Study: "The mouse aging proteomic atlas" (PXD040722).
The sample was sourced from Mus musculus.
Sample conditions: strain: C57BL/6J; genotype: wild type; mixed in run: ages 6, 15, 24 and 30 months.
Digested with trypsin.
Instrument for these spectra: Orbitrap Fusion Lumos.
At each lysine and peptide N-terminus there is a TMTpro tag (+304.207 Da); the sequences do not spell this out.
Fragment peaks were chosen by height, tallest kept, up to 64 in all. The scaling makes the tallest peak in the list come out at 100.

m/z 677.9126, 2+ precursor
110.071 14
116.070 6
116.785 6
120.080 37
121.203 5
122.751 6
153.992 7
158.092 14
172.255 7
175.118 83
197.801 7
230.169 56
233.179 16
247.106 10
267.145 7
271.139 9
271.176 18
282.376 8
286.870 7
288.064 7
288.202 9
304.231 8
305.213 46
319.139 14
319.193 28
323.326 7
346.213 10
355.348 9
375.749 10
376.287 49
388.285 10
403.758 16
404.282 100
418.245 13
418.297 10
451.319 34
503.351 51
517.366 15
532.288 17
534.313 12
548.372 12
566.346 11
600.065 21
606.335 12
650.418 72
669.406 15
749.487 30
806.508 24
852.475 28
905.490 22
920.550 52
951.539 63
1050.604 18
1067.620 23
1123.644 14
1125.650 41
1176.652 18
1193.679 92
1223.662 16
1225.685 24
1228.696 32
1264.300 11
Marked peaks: 175.12: y1 +R, 288.20: y2 +L, 606.34: y5 +GNF, 852.48: y7 +FV, 951.54: y8 +V, 404.28: b1 +V, 503.35: b2 +V, 650.42: b3 +F, 749.49: b4 +V, 806.51: b5 +G, 920.55: b6 +N, 1067.62: b7 +F, 158.09: y1-17, 271.18: y2-17, 418.25: y3-17, 532.29: y4-17, 376.29: a1, 271.14: int(VGN), 319.14: int(GNF), 346.21: int(VFV), 120.08: imm F, 305.21: tag ion
Putative peptide: VVFVGNFLR
P(correct): 0.99
Runners-up: none
Modifications: only the fixed ones
Chemical formula: C59[13C]7H104N14[15N]2O14
Matched intensity: 53%
Neutral mass: 1353.811 Da
Order taken from the database: none